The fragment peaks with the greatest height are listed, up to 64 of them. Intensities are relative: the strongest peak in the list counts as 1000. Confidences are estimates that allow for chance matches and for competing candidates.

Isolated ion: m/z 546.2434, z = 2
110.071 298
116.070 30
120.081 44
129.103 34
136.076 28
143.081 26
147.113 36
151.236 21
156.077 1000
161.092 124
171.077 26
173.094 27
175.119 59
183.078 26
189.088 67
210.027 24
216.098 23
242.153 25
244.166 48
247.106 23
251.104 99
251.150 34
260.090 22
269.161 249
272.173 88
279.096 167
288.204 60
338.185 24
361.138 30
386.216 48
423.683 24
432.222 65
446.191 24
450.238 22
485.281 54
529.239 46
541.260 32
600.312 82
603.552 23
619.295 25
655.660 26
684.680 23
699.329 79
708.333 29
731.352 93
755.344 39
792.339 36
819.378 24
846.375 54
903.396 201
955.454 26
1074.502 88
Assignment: TSGDMDVNPR
Chance of being right: 99%
Modified residues: none | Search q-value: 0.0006 | Observed mass: 1090.472 Da | Specificity: one end was not made by the enzyme
Matched peaks: 903.396 y8 | 161.092 a2 | 731.352 y6 | 272.173 y2 | 600.312 y5 | 189.088 b2 | 175.119 y1 | 846.375 y7 | 485.281 y4 | 386.216 y3 | 361.138 b4 | 171.077 b2-H2O | 260.090 internal SGD

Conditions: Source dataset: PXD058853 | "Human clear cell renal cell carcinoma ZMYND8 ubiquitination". The sample was obtained from Homo sapiens. The sample: strain: HEK293T; material: cell lysate immunoprecipitate; genotype: overexpression of tagged ZMYND8, ubiquitin and SPOP. The protein sample was treated with trypsin for digestion. Tandem mass spectra were obtained on LTQ Orbitrap Elite. The software merged each recognised isotope cluster into one peak at charge 1.